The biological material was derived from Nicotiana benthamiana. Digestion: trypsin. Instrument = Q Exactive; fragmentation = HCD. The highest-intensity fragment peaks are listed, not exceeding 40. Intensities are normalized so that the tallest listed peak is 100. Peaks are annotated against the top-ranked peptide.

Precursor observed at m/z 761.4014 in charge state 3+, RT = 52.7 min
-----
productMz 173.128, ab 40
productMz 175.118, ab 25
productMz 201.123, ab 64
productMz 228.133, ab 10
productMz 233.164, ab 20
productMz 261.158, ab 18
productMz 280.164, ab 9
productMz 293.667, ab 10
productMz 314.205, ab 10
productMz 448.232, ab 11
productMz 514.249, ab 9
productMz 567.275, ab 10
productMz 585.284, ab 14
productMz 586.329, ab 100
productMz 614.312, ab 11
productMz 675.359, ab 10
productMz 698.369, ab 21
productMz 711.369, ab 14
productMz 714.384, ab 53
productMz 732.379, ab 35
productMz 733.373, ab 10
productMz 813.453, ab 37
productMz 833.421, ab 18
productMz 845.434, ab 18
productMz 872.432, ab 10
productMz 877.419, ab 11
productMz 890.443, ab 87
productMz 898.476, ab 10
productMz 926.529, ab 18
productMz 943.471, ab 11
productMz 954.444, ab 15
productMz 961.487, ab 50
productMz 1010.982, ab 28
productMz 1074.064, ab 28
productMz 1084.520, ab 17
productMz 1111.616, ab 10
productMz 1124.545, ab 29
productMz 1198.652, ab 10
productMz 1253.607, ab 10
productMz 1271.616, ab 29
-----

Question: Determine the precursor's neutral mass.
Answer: 2281.182 Da, which is the difference m/z − 1.00728 multiplied by 3.

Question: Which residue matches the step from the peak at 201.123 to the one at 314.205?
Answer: The spacing of 113.082 matches leucine or isoleucine (L/I), whose residue mass is 113.084.

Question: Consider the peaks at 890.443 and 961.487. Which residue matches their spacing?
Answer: The spacing of 71.044 matches alanine (A), whose residue mass is 71.037.

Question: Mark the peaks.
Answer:
* 175.118 = y1 +R
* 448.232 = y3 +LC(+57.02)
* 675.359 = y5 +NL
* 732.379 = y6 +G
* 833.421 = y7 +T
* 890.443 = y8 +G
* 961.487 = y9 +A
* 1124.545 = y10 +Y
* 1271.616 = y11 +F
* 201.123 = b2 +SL
* 314.205 = b3 +L
* 898.476 = b9
* 872.432 = y8-H2O
* 943.471 = y9-H2O
* 1253.607 = y11-H2O
* 877.419 = y16-NH3 2+
* 173.128 = a2
* 228.133 = internal-NL
* 233.164 = internal-IF-CO
* 261.158 = internal-IF
* 514.249 = internal-PTVTD
* 585.284 = internal-PTVTDA

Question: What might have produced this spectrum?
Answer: SLLPTVTDAIFYAGTGNLLC(+57.02)R
Probability correct: 99%

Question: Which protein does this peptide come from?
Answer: Coatomer subunit alpha (LOC104241265, A0A1U7XY02, Nicotiana sylvestris), residues 449 to 469; the same sequence is also encoded elsewhere (other genes: 2).

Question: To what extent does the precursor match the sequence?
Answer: The mass error is +2.1 ppm, as the calculated m/z is 761.3998.

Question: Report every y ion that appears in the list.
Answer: y1, y3, y5, y6, y7, y8, y9, y10 and y11.